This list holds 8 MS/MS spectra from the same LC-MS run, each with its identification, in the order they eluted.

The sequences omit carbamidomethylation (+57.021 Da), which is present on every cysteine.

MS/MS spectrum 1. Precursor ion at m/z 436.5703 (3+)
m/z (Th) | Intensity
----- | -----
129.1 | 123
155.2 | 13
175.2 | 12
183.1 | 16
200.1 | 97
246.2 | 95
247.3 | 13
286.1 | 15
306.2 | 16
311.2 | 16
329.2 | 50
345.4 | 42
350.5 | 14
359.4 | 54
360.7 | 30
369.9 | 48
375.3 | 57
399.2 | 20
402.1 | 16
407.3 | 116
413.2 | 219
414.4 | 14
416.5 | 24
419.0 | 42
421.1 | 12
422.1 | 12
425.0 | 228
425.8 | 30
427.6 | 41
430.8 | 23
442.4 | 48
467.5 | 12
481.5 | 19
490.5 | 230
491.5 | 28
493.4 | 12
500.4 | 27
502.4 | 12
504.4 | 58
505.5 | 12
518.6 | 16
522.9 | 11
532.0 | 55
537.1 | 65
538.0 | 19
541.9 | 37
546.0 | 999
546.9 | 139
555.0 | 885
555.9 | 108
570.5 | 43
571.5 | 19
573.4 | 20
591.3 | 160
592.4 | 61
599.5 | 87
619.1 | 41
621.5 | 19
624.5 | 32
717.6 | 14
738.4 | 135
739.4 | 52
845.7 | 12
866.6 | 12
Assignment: AKEIKFSEEAR (high)
Precursor mass error: +0.7 ppm
Cleavages seen: 9 of 10
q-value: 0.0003
Annotation: b2 = 200.1; y2 = 246.2; b3 = 329.2; b6++ = 359.4; y6++ = 369.9; y3 = 375.3; y10-H2O+++ or y10-NH3+++ = 407.3; y10+++ = 413.2; y7-H2O++ = 425.0; parent-H2O+++ = 430.8; b4 = 442.4; y8++ = 490.5; y4 = 504.4; y4 iso1 = 505.5; b9++ = 532.0; y9-H2O++ = 546.0; y9++ = 555.0; b5 = 570.5; b5 iso1 = 571.5; y5 = 591.3; y5 iso1 = 592.4; y10++ = 619.1; y6 = 738.4; y6 iso1 = 739.4

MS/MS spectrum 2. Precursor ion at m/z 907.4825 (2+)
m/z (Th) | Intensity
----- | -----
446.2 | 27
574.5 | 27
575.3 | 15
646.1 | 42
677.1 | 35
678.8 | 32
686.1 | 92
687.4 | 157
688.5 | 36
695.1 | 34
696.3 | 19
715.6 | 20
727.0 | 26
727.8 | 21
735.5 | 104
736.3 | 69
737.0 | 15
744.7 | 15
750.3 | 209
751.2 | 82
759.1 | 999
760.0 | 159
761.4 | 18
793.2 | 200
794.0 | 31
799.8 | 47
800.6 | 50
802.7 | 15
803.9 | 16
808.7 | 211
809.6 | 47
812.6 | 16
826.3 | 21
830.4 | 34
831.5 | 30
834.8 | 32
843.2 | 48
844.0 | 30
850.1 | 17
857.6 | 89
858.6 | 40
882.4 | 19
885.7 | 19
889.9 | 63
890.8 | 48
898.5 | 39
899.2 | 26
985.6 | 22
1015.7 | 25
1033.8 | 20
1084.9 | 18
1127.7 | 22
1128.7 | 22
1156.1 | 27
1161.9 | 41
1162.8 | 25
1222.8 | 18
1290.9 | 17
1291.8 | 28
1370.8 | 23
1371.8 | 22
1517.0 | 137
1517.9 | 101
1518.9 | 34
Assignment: VVVPEEEETDIKNGKK (high)
Precursor mass error: +1.9 ppm
Cleavages seen: 8 of 15
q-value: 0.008
Annotation: y4 = 446.2; y5 = 574.5; y11++ = 646.1; y6 = 687.4; y6 iso1 = 688.5; y13-H2O++ = 750.3; y13++ = 759.1; y7 = 802.7; y14++ = 808.7; y9-NH3 = 1015.7; b10 = 1127.7; y10 = 1161.9; y10 iso1 = 1162.8; y13 = 1517.0; y13 iso1 = 1517.9

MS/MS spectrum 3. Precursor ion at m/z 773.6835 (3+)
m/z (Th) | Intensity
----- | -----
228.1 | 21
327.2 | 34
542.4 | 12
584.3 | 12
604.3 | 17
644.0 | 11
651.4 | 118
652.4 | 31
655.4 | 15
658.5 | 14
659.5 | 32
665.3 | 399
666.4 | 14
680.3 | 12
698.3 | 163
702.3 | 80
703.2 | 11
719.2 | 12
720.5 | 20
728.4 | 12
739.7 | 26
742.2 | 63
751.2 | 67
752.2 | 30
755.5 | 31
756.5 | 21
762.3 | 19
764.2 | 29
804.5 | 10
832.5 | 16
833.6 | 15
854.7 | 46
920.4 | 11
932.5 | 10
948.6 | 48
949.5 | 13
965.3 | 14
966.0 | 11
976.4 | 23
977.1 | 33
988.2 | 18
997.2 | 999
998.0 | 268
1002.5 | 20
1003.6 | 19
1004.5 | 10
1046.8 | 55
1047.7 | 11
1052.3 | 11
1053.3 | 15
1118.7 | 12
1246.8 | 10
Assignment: LNVPGMTECPSCGEM[Oxidation]KLSHR (fairly high)
Precursor mass error: +0.5 ppm
Cleavages seen: 7 of 19
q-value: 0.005
Annotation: b2 = 228.1; b3 = 327.2; y11++ = 659.5; y17+++ or b12-H2O++ = 665.3; y18+++ = 698.3; b13++ = 702.3; y12++ = 739.7; y14++ = 854.7; y16++ = 948.6; y17++ = 997.2; b9 = 1002.5; y18++ = 1046.8

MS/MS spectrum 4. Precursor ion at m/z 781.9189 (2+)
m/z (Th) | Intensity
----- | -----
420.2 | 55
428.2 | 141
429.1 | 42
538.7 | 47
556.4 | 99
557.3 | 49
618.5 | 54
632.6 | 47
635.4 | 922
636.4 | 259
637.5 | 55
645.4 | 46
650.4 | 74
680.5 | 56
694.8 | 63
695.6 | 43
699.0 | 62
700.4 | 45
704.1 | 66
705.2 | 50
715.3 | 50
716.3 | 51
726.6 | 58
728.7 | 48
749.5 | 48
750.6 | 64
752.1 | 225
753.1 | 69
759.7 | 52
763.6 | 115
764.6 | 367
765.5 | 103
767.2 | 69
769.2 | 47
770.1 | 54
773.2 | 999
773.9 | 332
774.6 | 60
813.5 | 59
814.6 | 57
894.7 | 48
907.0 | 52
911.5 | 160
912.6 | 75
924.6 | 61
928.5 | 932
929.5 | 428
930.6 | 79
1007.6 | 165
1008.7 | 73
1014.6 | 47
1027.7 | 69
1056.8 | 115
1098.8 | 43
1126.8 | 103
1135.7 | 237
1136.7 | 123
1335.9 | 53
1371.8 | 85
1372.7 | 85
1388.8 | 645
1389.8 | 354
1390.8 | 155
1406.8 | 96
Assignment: RAAEKGISDVVFDR (high)
Precursor mass error: +1.3 ppm
Cleavages seen: 9 of 13
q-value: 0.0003
Annotation: y3-NH3 = 420.2; b4 = 428.2; b4 iso1 = 429.1; b5 = 556.4; b5 iso1 = 557.3; y5-NH3 = 618.5; y5 = 635.4; y5 iso1 = 636.4; y13++ = 704.1; b7 = 726.6; y6 = 750.6; parent-H2O++ = 773.2; b8 = 813.5; b9-NH3 = 911.5; b9-NH3 iso1 = 912.6; b9 = 928.5; b9 iso1 = 929.5; y9 = 1007.6; y9 iso1 = 1008.7; b10 = 1027.7; b11 = 1126.8; y10 = 1135.7; y10 iso1 = 1136.7; b13-NH3 = 1371.8; b13-NH3 iso1 = 1372.7; b13 = 1388.8; b13 iso1 = 1389.8; y13 = 1406.8

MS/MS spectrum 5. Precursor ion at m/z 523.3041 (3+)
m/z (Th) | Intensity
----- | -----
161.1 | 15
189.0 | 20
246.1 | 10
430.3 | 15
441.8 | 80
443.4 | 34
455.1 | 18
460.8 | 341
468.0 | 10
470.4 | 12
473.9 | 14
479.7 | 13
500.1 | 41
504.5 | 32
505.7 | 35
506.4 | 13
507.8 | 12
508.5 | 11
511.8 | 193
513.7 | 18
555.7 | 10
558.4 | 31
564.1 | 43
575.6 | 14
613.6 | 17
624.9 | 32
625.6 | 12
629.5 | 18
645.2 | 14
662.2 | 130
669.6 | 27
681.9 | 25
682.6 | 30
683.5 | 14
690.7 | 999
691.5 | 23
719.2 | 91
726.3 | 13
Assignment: GMGPVQIKQAQAKVL (high)
Precursor mass error: -0.7 ppm
Cleavages seen: 9 of 14
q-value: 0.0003
Annotation: b2 = 189.0; y12+++ = 441.8; y8++ = 443.4; y13+++ = 460.8; y9++ = 500.1; y14+++ = 504.5; b10++ = 505.7; y5 = 558.4; y10++ = 564.1; y12++ = 662.2; b13++ = 669.6; y13++ = 690.7; b14++ = 719.2

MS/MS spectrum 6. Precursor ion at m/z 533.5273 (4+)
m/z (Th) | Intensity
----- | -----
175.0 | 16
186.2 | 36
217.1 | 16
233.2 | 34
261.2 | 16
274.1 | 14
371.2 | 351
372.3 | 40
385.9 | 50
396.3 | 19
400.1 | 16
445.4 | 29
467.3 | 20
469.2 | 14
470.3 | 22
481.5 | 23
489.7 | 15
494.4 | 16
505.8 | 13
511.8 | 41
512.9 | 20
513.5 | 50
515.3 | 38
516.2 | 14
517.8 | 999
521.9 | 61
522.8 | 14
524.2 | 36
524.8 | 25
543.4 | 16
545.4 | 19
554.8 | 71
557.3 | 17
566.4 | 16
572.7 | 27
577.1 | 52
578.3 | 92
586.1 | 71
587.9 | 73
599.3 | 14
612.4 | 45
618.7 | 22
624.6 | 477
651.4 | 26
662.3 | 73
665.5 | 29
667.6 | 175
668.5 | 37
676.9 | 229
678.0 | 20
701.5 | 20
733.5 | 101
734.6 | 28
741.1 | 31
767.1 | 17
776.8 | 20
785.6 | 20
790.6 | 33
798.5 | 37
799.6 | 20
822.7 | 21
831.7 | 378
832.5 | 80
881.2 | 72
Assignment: M[Oxidation]IYKVFYQEKADEVPVR (high)
Precursor mass error: -0.9 ppm
Cleavages seen: 7 of 16
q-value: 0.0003
Annotation: a2 = 233.2; y3 = 371.2; y3 iso1 = 372.3; y4 = 470.3; y10++ = 586.1; y15+++ = 624.6; b5 = 651.4; y11++ = 667.6; y12++ = 741.1; y13++ = 790.6; b6 = 798.5; b6 iso1 = 799.6; b13++ = 831.7

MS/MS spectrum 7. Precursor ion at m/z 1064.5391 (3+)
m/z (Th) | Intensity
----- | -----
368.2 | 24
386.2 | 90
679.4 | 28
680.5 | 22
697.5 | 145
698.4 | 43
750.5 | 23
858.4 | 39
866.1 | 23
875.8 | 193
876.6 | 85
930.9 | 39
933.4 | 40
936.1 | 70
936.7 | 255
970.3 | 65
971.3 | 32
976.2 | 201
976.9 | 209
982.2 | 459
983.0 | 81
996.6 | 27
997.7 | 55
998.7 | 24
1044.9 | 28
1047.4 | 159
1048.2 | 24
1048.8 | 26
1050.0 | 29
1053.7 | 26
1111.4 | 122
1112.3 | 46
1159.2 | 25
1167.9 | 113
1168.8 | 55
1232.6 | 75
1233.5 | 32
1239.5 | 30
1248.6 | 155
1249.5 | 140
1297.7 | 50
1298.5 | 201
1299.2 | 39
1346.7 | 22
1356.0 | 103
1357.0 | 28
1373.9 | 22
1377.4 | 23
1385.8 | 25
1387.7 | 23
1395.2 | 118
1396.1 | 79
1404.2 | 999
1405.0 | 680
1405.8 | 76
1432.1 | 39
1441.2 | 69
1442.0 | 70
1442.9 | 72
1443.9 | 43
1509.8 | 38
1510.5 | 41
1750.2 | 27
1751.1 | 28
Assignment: TFHPDMEIKVEDNVLTVARPSDQKEHR (fairly high)
Precursor mass error: +3.9 ppm
Cleavages seen: 11 of 26
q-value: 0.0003
Annotation: b3-H2O = 368.2; b3 = 386.2; y5-H2O = 679.4; y5 = 697.5; y5 iso1 = 698.4; b7 = 858.4; y15++ = 875.8; y16++ = 933.4; b17-H2O++ or y25-H2O+++ = 976.2; y25+++ = 982.2; y8 = 996.6; y17++ = 997.7; y18++ = 1047.4; y19++ = 1111.4; y20++ = 1167.9; b22++ = 1248.6; y22++ = 1297.7; y24-H2O++ or y24-NH3++ = 1395.2; y24++ = 1404.2; b12 = 1442.9; b12 iso1 = 1443.9; y15 = 1750.2; y15 iso1 = 1751.1

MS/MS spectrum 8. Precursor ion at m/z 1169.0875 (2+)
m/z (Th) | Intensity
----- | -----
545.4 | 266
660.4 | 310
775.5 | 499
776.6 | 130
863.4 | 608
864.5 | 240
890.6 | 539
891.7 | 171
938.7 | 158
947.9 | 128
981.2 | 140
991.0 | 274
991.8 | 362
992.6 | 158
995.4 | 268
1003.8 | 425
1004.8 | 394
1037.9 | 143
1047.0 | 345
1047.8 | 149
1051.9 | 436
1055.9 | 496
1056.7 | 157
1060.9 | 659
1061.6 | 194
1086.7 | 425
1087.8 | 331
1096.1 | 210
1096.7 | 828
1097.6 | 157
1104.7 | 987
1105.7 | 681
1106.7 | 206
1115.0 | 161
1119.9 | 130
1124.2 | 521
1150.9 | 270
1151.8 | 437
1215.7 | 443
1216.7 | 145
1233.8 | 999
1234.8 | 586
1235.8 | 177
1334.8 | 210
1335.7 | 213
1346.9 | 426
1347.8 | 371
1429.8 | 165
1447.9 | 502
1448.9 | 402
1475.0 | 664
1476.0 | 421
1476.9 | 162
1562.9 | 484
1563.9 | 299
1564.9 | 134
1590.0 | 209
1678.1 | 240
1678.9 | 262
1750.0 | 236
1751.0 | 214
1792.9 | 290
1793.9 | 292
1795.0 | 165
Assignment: VKCSICDKIETIDDDTLIAK (high)
Precursor mass error: +0.0 ppm
Cleavages seen: 13 of 19
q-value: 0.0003
Annotation: y5 = 545.4; y6 = 660.4; y7 = 775.5; y7 iso1 = 776.6; b7 = 863.4; b7 iso1 = 864.5; y8 = 890.6; y8 iso1 = 891.7; y9 = 1003.8; y18++ = 1055.9; b18++ = 1060.9; b9-H2O = 1086.7; b9-H2O iso1 = 1087.8; y10 or b9 = 1104.7; y19++ = 1119.9; b10-H2O = 1215.7; y11 = 1233.8; y11 iso1 = 1234.8; b11 = 1334.8; b11 iso1 = 1335.7; y12 = 1346.9; y12 iso1 = 1347.8; b12-H2O = 1429.8; b12 = 1447.9; b12 iso1 = 1448.9; y13 = 1475.0; y13 iso1 = 1476.0; b13 = 1562.9; b13 iso1 = 1563.9; y14 = 1590.0; y15 = 1750.0; y15 iso1 = 1751.0; b15 = 1792.9; b15 iso1 = 1793.9

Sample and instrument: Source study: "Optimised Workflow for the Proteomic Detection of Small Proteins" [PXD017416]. Derived from Bacillus subtilis subsp. subtilis str. 168. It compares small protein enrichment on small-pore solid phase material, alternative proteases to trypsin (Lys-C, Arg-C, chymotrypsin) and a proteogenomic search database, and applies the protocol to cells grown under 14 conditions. Experimental condition: strain: 168 trp+; material: cells (intracellular proteins); extract: Arg-C digest; method: LTQ Orbitrap Elite, CID. The enzyme used for digestion was trypsin. How were the ions fragmented? By CID. MS2 resolution: low (0.5 m/z tolerance).